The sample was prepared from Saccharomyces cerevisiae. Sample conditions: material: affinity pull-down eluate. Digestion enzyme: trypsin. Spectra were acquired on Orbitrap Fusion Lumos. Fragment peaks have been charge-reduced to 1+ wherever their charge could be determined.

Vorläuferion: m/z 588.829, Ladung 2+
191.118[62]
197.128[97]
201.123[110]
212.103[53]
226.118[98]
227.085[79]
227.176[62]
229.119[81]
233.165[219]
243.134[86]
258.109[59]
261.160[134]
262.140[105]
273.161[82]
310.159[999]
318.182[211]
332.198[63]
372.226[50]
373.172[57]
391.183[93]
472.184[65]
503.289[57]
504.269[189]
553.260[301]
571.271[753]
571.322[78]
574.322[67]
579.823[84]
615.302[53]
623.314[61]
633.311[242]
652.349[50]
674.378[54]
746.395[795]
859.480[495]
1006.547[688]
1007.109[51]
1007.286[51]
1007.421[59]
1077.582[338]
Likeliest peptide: VAFLLELEDK
Match probability: 99%
Other contenders: -
Elemental formula: C55H89N11O17 | Matched intensity: 54% | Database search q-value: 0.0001 | Precursor neutral mass: 1175.643 Da
Fragment matches:
191.118[62] (unknown)
197.128[97] (unknown)
201.123[110] (unknown)
212.103[53] (unknown)
226.118[98] (unknown)
227.085[79] (unknown)
227.176[62] (internal LL)
229.119[81] (unknown)
233.165[219] (internal FL-CO)
243.134[86] (internal LE)
258.109[59] (unknown)
261.160[134] (internal FL)
262.140[105] (y2)
273.161[82] (unknown)
310.159[999] (unknown)
318.182[211] (b3)
332.198[63] (internal AFL)
372.226[50] (unknown)
373.172[57] (y3-H2O)
391.183[93] (y3)
472.184[65] (unknown)
503.289[57] (internal FLLE)
504.269[189] (y4)
553.260[301] (unknown)
571.271[753] (unknown)
571.322[78] (unknown)
574.322[67] (unknown)
579.823[84] (prec-H2O++)
615.302[53] (y5-H2O)
623.314[61] (unknown)
633.311[242] (y5)
652.349[50] (unknown)
674.378[54] (unknown)
746.395[795] (y6)
859.480[495] (y7)
1006.547[688] (y8)
1007.109[51] (unknown)
1007.286[51] (unknown)
1007.421[59] (unknown)
1077.582[338] (y9)